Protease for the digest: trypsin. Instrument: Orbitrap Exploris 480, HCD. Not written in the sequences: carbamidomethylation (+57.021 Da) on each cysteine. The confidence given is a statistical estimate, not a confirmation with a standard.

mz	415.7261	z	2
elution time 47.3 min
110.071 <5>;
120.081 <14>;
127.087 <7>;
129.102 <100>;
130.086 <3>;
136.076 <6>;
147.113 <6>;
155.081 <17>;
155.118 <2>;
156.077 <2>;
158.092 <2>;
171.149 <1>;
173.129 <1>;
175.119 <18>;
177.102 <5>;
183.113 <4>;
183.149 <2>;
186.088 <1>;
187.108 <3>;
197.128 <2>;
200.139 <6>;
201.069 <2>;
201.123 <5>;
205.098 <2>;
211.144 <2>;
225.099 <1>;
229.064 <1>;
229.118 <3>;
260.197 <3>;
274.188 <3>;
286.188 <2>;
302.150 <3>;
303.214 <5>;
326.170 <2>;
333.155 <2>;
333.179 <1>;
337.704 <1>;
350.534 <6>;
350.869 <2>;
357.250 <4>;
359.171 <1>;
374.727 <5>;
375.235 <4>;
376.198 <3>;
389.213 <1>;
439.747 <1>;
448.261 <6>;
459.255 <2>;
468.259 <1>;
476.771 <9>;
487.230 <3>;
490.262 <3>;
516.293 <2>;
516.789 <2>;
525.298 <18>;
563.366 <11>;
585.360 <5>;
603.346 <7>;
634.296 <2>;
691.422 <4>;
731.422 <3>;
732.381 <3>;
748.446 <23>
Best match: MNPVELK
Conf.: fairly confident
Mods: none
Formula: C36H63N9O11S
Matched intensity: 32%
Bond coverage: 3 of 6
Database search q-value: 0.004
Interpreted peaks: 147.113 = y1, 260.197 = y2, 585.360 = y5, 129.102 = y1-H2O, 130.086 = y1-NH3, 229.064 = b2-NH3